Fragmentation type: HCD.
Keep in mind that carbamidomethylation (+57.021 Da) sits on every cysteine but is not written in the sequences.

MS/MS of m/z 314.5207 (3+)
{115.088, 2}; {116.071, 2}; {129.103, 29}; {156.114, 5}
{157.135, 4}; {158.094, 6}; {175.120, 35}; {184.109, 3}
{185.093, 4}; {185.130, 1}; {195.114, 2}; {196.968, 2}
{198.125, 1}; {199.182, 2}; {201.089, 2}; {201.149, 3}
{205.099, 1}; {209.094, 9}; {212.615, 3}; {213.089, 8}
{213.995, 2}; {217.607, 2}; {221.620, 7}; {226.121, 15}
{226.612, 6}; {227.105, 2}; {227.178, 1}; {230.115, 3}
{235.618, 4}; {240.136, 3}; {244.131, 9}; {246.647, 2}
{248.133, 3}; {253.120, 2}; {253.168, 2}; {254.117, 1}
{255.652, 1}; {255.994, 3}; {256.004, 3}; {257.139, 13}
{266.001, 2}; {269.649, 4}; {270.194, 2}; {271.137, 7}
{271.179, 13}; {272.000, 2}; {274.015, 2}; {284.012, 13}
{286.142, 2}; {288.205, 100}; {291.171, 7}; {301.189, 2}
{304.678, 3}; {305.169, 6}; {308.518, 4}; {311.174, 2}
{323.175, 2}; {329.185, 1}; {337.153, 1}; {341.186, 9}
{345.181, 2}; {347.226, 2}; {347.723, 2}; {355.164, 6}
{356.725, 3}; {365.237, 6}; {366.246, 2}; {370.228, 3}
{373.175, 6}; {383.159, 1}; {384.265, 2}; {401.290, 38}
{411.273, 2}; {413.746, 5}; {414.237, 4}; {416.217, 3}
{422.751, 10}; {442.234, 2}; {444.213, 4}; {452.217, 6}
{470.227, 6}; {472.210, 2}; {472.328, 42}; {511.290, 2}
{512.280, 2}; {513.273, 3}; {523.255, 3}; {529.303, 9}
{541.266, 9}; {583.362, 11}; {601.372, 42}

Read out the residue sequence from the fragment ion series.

Precursor record: m/z 314.5207 | charge 3+ | neutral mass 940.540 Da.

We read the y series from the C-terminus, starting from water plus a proton (19.018):
y1 175.120: +156.102 = R
y2 288.205: +113.085 = L/I
y3 401.290: +113.085 = L/I
y4 472.328: +71.038 = A
y5 601.372: +129.044 = E
From the final y ion to the full peptide (MH+): 340.18 = residues left unassigned

The b ions, taken from the N-terminus, build up from a proton (1.007):
b2 213.089: +212.082 = maybe D + P; order not shown
b3 341.186: +128.097 = K
b4 470.227: +129.041 = E
b5 541.266: +71.039 = A
Taking water and the last b ion from MH+ leaves 382.27 = residues left unassigned

Sequence with mass gaps: <gap 212.082>KEALLR. L = Leu or Ile.

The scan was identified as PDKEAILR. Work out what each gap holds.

PD weighs 212.080, for the gap of 212.082.
Peptide mass: 940.534 Da (calculated).

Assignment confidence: near certain, 99%
Marked peaks:
* 175.120 = y(1)
* 288.205 = y(2)
* 401.290 = y(3)
* 201.149 = y(3)++
* 472.328 = y(4)
* 601.372 = y(5)
* 301.189 = y(5)++
* 365.237 = y(6)++
* 422.751 = y(7)++
* 213.089 = b(2)
* 341.186 = b(3)
* 470.227 = b(4)
* 235.618 = b(4)++
* 541.266 = b(5)
* 271.137 = b(5)++
* 158.094 = y(1)-NH3
* 270.194 = y(2)-H2O
* 271.179 = y(2)-NH3
* 384.265 = y(3)-NH3
* 583.362 = y(5)-H2O
* 356.725 = y(6)-NH3++
* 413.746 = y(7)-H2O++
* 414.237 = y(7)-NH3++
* 323.175 = b(3)-H2O
* 452.217 = b(4)-H2O
* 226.612 = b(4)-H2O++
* 227.105 = b(4)-NH3++
* 523.255 = b(5)-H2O
* 185.093 = a(2)
* 442.234 = a(4)
* 513.273 = a(5)
* 308.518 = prec-H2O+++
* 157.135 = int. AI-CO
* 185.130 = int. AI
* 199.182 = int. IL-CO
* 201.089 = int. EA
* 227.178 = int. IL
* 244.131 = int. DK
* 311.174 = int. KEA-H2O
* 329.185 = int. KEA
* 355.164 = int. DKE-H2O
* 373.175 = int. DKE
* 444.213 = int. DKEA